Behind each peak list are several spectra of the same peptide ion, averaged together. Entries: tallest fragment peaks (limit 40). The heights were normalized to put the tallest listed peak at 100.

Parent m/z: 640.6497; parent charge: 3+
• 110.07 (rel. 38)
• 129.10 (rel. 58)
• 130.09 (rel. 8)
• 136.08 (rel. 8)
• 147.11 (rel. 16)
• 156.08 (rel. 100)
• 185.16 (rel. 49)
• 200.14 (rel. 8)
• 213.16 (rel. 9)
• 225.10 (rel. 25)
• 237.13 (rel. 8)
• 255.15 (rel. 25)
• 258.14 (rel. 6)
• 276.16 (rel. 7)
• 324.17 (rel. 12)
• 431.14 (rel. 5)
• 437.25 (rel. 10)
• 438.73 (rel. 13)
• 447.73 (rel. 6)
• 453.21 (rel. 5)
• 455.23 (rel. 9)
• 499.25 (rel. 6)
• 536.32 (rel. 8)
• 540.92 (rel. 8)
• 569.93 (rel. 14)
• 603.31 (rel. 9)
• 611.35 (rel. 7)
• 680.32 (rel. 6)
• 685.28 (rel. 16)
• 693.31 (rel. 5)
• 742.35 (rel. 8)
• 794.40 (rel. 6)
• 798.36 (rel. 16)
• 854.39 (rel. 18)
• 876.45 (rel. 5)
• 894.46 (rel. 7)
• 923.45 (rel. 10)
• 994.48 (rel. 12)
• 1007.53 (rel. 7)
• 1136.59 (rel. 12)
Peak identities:
110.07	imm H
156.08	y1
185.16	a2
200.14	int AK
213.16	b2
225.10	int SH
237.13	y2-18
255.15	y2
324.17	int SHV
431.14	int DDAE
437.25	b4
453.21	int SHVE
455.23	y4
499.25	y9^2
536.32	b5
540.92	y14^3
569.93	y15^3
685.28	y6
742.35	y13^2
794.40	b7
798.36	y7
854.39	y15^2
923.45	b8
994.48	b9
Leading candidate: VISHVEEEAKIDDAEVH
Chance of being right: 99%
Explained intensity: 70%
Bonds covered: 12 of 16
Protein's organism: Escherichia coli

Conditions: The sample is from Escherichia coli. Fragmentation type: HCD.